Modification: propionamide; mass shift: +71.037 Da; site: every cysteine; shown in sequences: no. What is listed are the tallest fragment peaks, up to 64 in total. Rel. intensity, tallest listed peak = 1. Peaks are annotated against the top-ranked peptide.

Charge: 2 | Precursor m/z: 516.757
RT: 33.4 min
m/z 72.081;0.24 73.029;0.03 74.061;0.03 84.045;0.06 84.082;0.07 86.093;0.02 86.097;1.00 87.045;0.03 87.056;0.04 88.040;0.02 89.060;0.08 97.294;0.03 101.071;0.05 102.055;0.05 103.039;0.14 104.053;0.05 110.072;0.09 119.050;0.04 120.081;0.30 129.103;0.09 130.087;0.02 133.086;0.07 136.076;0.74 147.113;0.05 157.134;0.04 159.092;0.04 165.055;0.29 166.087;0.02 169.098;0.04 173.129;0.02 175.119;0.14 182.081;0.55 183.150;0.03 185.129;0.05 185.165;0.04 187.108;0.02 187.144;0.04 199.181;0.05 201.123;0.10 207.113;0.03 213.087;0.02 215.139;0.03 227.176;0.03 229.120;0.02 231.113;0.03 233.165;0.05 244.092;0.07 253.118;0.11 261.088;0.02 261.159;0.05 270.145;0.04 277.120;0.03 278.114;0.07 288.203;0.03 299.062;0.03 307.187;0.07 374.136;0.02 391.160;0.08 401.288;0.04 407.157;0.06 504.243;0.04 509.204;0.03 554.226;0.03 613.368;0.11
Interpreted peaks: immonium L/I 86.097; immonium Y 136.076; y1 182.081; immonium F 120.081; y2 253.118; int(NEF) 391.160; b2 278.114; int(NE) 244.092; b3 407.157; immonium E-H2O 84.045; int(LL-CO) 199.181; int(FL) 261.159; immonium E 102.055; int(FL-CO) 233.165; int(LA) 185.129; immonium N 87.056; int(LA-CO) 157.134; int(NEFL) 504.243; b4 554.226; int(LL) 227.176; int(EF) 277.120; b2-NH3 261.088
Ranking:
- YNEFLLAY, probability 95%
Mods: none
Elemental formula: C51H69N9O14
Share of listed intensity explained: 60%
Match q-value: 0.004
Protein match: Spectrin alpha chain, erythrocytic 1 (SPTA1, P02549)
Residues: 1082-1089
Precursor neutral mass: 1031.499 Da
Order not shown by the fragments: Y1-N2

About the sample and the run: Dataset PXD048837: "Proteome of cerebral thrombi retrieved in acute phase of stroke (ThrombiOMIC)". Sample origin: Homo sapiens. Experimental condition: material: cerebral thrombus; clinical group: acute ischemic stroke with large vessel occlusion; treatment: mechanical thrombectomy; extract: gel portion 130-40 kDa, in-gel tryptic digest. The enzyme used for digestion was trypsin. The instrument was Q Exactive, and the fragmentation method was HCD.